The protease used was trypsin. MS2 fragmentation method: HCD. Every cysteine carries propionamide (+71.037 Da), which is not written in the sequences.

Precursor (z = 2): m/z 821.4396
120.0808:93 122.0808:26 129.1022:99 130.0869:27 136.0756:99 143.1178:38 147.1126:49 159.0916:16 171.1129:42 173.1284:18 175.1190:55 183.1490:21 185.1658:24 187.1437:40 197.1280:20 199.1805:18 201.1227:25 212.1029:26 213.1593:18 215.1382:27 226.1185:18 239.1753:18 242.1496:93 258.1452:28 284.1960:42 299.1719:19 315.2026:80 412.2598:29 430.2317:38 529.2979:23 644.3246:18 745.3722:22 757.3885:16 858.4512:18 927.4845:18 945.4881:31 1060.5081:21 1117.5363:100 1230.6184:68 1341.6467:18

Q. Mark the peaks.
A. 129.1022 -> y1-H2O | 130.0869 -> y1-NH3 | 143.1178 -> a2 | 147.1126 -> y1 | 171.1129 -> b2 | 187.1437 -> internal LT-CO | 197.1280 -> internal LT-H2O | 201.1227 -> y2-NH3 | 215.1382 -> internal LT | 242.1496 -> internal IQ | 284.1960 -> b3 | 299.1719 -> internal QLG | 315.2026 -> y3 | 412.2598 -> b4 | 430.2317 -> y4 | 529.2979 -> y5 | 644.3246 -> y6 | 745.3722 -> y7 | 858.4512 -> y8 | 927.4845 -> y9-H2O | 945.4881 -> y9 | 1060.5081 -> y10 | 1117.5363 -> y11 | 1230.6184 -> y12 | 1341.6467 -> y13-NH3

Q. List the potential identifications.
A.
1. GIIQLGDSLTDVDPAK (prob. 99%)

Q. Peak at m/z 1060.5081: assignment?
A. m/z 1060.5081 corresponds to y10, i.e. the last 10 residues (DSLTDVDPAK), charge 1+.

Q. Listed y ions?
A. y1, y3, y4, y5, y6, y7, y8, y9, y10, y11 and y12.

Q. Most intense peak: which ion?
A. Ion y11 is the peak at m/z 1117.5363: the last 11 residues (GDSLTDVDPAK), charge 1+.

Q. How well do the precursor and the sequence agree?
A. The calculated m/z comes out at 821.4383, for an error of +1.5 ppm.